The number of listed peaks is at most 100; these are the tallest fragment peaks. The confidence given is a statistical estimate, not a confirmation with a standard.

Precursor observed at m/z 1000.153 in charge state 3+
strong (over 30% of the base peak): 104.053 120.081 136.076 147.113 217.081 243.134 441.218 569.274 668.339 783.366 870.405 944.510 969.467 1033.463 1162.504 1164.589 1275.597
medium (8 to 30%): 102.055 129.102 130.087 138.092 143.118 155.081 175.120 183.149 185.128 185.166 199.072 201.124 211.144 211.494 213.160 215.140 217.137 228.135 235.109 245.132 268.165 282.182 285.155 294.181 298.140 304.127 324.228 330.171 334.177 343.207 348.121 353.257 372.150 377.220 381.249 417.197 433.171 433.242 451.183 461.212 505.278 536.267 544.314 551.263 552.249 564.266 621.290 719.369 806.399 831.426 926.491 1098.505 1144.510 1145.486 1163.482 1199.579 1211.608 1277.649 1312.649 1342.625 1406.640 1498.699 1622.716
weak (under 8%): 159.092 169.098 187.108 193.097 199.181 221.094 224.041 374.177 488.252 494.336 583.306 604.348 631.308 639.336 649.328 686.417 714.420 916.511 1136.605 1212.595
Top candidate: FSSELGPLIGYIVSEMLEYSDVQM(ox)FK (99%)
PTMs: oxidation on M24 | Formula: C137H208N28O43S2 | Intensity explained: 81% | Backbone bonds with an ion: 19 of 25 | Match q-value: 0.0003 | Taxon: Bacillus subtilis | Precursor neutral mass: 2997.437 Da
Annotated peaks: 147.113: y1, 294.181: y2, 441.218: y3, 569.274: y4, 668.339: y5, 783.366: y6, 870.405: y7, 1033.463: y8, 1162.504: y9, 1275.597: y10, 1406.640: y11, 1622.716: y13, 235.109: b2, 451.183: b4, 564.266: b5, 621.290: b6, 831.426: b8, 944.510: b9, 1164.589: b11, 129.102: y1-H2O, 130.087: y1-NH3, 377.220: y3-CH4SO, 505.278: y4-CH4SO, 551.263: y4-H2O, 552.249: y4-NH3, 604.348: y5-CH4SO, 719.369: y6-CH4SO, 806.399: y7-CH4SO, 969.467: y8-CH4SO, 1098.505: y9-CH4SO, 1144.510: y9-H2O, 1145.486: y9-NH3, 304.127: b3-H2O, 433.171: b4-H2O, 926.491: b9-H2O, 916.511: a9, 1136.605: a11, 155.081: internal-GP, 169.098: internal-VS-H2O, 183.149: internal-PL-CO, 185.166: internal-IV-CO, 187.108: internal-VS, 193.097: internal-GY-CO, 199.072: internal-SE-H2O, 211.144: internal-PL, 213.160: internal-IV, 215.140: internal-EL-CO, 217.081: internal-SE, 217.137: internal-ML-CO, 221.094: internal-GY, 228.135: internal-VQ, 243.134: internal-EL, 245.132: internal-ML, 268.165: internal-LGP, 324.228: internal-PLI, 334.177: internal-IGY, 348.121: internal-SEM, 374.177: internal-EML, 381.249: internal-LGPL, 417.197: internal-SSEL, 433.242: internal-GYIV, 544.314: internal-PLIGY, 102.055: imm(E), 104.053: imm(M), 120.081: imm(F), 136.076: imm(Y)

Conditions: Sample source (organism): Bacillus subtilis subsp. subtilis str. 168. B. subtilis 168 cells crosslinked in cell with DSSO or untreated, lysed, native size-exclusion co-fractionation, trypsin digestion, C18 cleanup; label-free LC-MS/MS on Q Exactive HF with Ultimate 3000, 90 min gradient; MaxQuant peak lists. Sample details: strain: 168. The sample was digested using trypsin.